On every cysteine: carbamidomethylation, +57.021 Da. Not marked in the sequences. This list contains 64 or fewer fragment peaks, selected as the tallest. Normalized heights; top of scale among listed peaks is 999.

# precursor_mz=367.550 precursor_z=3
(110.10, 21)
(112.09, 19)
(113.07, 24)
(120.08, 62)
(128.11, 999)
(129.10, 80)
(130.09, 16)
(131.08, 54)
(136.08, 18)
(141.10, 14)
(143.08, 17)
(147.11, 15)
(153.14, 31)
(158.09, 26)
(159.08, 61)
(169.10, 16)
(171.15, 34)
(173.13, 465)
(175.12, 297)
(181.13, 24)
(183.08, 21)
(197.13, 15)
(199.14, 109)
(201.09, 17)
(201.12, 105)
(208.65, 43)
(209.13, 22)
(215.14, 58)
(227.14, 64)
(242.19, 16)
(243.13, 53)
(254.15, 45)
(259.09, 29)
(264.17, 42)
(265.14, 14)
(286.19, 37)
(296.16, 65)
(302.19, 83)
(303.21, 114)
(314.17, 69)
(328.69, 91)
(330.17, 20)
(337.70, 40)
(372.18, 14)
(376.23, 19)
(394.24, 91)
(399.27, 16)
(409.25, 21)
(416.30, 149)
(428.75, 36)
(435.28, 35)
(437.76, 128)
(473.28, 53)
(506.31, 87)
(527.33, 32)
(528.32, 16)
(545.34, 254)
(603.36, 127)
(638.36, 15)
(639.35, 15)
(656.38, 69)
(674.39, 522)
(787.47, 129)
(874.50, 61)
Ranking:
* LEALEEKIR: 90%
* LEALEEIKR: 5%
Theoretical neutral mass: 1099.6237 Da; Intensity explained: 39%
Ion assignments, assuming the first: y1 at 175.12; y3 at 416.30; y3++ at 208.65; y4 at 545.34; y5 at 674.39; y5++ at 337.70; y6 at 787.47; y6++ at 394.24; b2 at 243.13; b3 at 314.17; y1-NH3 at 158.09; y3-NH3 at 399.27; y4-H2O at 527.33; y4-H2O++ at 264.17; y5-H2O at 656.38; y5-H2O++ at 328.69; b3-H2O at 296.16; b4-H2O at 409.25; a2 at 215.14; int(LEE) at 372.18; immonium R-NH3 at 112.09

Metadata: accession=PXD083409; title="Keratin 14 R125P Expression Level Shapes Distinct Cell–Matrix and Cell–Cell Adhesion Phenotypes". Sample origin: Homo sapiens. The sample: material: integrin adhesion complexes from keratinocytes; time: 72 h culture; extract: DTBP-crosslinked integrin adhesion complex isolation, in-gel trypsin digestion. Proteolysis was carried out with trypsin. The instrument was Q Exactive HF.